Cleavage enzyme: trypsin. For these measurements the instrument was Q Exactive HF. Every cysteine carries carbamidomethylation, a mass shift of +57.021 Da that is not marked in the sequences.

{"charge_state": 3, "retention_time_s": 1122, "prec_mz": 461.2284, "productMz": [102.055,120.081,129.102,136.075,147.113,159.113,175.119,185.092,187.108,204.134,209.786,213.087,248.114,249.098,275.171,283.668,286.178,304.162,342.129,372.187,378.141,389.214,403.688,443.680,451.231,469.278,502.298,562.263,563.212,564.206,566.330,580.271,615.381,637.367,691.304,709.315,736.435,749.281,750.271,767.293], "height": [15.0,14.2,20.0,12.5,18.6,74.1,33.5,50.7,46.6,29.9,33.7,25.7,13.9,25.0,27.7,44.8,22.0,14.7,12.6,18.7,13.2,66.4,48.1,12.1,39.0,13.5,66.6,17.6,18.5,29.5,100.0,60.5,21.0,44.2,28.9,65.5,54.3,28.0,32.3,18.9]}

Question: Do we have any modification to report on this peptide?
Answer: The answer is no.

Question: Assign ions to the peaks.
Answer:
- y1+, 147.113
- y2+, 204.134
- y3+, 275.171
- y4+, 389.214
- y5+, 502.298
- y6+, 615.381
- b7+, 767.293
- y1-H2O+, 129.102
- y2-NH3+, 187.108
- y4-NH3+, 372.187
- b2-H2O+, 248.114
- b2-NH3+, 249.098
- b3-NH3+, 378.141
- b5-NH3+, 564.206
- b7-H2O+, 749.281
- b7-NH3+, 750.271
- imm(E), 102.055

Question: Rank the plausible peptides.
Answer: QHEADADLINAGK
Match confidence: 99%
Other candidates: nothing close
Another precursor seems to contribute: DPEEFER (2+, m/z 461.20): y1+ 175.119, b2+ 213.087, y2+ 304.162, b3+ 342.129, y3+ 451.231, y4+ 580.271, y5+ 709.315